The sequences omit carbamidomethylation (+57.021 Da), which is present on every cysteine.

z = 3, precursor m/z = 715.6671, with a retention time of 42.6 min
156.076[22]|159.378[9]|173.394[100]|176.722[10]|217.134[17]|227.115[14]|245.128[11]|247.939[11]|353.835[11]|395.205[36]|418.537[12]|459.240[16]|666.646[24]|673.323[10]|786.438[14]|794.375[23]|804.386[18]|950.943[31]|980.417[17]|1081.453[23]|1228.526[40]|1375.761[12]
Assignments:
- 156.076: y1 +H
- 227.115: y2 +A
- 395.205: y4 +PA
- 980.417: y9
- 1081.453: y10 +T
- 1228.526: y11 +F
- 950.943: y17++
- 666.646: y18+++ +P
- 245.128: b2 +FP
- 804.386: b7
- 459.240: b8++ +I
- 794.375: b14++
- 217.134: a2
Putative peptide: FPAGFFHIFTGSYDYPAAH, 0.99
Precursor mass error: +0.1 ppm | Explained intensity: 61% | Backbone bonds with an ion: 10 of 18 | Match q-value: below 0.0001 | Protein match: Carbon monoxide dehydrogenase large chain (cutL2, A0A0D8FV27) | Precursor neutral mass: 2143.979 Da | Residues whose order the peaks leave open: A3-H7, G11-D14, P16-A17

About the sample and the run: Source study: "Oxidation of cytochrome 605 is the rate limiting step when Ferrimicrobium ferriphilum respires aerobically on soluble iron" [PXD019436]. The analysed material came from Ferrimicrobium acidiphilum DSM 19497. The sample: run type: fraction series; strain: DSM 19497; material: cells; fraction: basic reverse phase fraction 07. The sample was digested using trypsin. The mass spectrometer used was Orbitrap Fusion, with HCD as the fragmentation method.